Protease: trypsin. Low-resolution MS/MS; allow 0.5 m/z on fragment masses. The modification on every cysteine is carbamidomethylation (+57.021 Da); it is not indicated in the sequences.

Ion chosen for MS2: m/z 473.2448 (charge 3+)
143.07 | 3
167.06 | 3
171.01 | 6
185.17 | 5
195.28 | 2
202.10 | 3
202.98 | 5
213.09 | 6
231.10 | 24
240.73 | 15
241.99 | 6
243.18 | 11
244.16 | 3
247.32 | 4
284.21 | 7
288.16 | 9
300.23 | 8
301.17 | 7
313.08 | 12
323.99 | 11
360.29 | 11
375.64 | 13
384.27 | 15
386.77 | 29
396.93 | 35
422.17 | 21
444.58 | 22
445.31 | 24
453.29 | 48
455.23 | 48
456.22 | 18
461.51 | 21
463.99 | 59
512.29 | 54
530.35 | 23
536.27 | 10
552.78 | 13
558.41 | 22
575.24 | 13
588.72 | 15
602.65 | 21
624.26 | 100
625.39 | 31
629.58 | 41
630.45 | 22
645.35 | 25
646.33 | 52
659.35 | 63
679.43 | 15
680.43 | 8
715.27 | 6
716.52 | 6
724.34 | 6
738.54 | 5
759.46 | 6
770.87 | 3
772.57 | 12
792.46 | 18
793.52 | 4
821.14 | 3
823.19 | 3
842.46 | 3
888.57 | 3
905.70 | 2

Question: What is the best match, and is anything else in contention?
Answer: AVAFGEALENNFK[Label:13C(6)15N(2)] [near certain]

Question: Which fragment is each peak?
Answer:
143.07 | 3 a_2
167.06 | 3 n/a
171.01 | 6 b_2
185.17 | 5 n/a
195.28 | 2 n/a
202.10 | 3 n/a
202.98 | 5 n/a
213.09 | 6 n/a
231.10 | 24 n/a
240.73 | 15 n/a
241.99 | 6 b_3
243.18 | 11 n/a
244.16 | 3 n/a
247.32 | 4 n/a
284.21 | 7 y_2-H2O
288.16 | 9 b_6++
300.23 | 8 n/a
301.17 | 7 n/a
313.08 | 12 n/a
323.99 | 11 b_7++
360.29 | 11 n/a
375.64 | 13 n/a
384.27 | 15 n/a
386.77 | 29 y_6++
396.93 | 35 n/a
422.17 | 21 y_7++
444.58 | 22 n/a
445.31 | 24 n/a
453.29 | 48 n/a
455.23 | 48 n/a
456.22 | 18 n/a
461.51 | 21 n/a
463.99 | 59 n/a
512.29 | 54 y_4-H2O
530.35 | 23 y_4
536.27 | 10 n/a
552.78 | 13 n/a
558.41 | 22 n/a
575.24 | 13 b_6
588.72 | 15 y_10++
602.65 | 21 n/a
624.26 | 100 y_11++
625.39 | 31 n/a
629.58 | 41 n/a
630.45 | 22 n/a
645.35 | 25 n/a
646.33 | 52 b_7
659.35 | 63 y_5
679.43 | 15 n/a
680.43 | 8 n/a
715.27 | 6 n/a
716.52 | 6 n/a
724.34 | 6 n/a
738.54 | 5 n/a
759.46 | 6 b_8
770.87 | 3 n/a
772.57 | 12 y_6
792.46 | 18 n/a
793.52 | 4 n/a
821.14 | 3 n/a
823.19 | 3 n/a
842.46 | 3 n/a
888.57 | 3 b_9
905.70 | 2 n/a

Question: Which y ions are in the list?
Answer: y4, y5, y6, y7, y10 and y11.

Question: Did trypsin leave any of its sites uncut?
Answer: Missed cleavages: none.

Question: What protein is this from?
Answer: Serine hydroxymethyltransferase (glyA, A6QIV7), residues 267 to 279.

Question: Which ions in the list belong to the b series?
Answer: b2, b3, b6, b7, b8 and b9.